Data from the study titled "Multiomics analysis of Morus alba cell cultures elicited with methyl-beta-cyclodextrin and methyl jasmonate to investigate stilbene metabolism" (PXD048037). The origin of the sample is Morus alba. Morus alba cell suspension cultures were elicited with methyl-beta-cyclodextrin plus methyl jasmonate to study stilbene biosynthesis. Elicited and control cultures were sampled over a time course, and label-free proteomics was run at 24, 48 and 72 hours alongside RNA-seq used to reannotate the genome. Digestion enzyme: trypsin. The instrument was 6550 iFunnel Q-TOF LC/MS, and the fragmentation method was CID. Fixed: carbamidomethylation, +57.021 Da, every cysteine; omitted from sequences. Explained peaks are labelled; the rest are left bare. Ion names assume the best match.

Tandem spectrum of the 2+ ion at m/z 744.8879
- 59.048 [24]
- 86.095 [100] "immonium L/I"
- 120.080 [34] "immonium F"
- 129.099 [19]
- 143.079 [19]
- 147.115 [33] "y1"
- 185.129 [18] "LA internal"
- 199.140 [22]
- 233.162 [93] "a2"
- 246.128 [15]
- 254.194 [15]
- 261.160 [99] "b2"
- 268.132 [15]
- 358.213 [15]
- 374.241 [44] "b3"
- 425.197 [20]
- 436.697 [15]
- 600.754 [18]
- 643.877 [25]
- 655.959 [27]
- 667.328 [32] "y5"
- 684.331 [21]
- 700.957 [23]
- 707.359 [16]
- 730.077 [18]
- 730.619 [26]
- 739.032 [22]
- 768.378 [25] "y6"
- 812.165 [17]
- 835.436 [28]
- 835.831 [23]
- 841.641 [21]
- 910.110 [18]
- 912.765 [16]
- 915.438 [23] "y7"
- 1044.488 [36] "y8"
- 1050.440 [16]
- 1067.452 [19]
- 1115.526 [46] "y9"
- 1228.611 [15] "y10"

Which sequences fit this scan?
FLLAEFTYDLEK (almost certain, 99%)

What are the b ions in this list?
b2 and b3.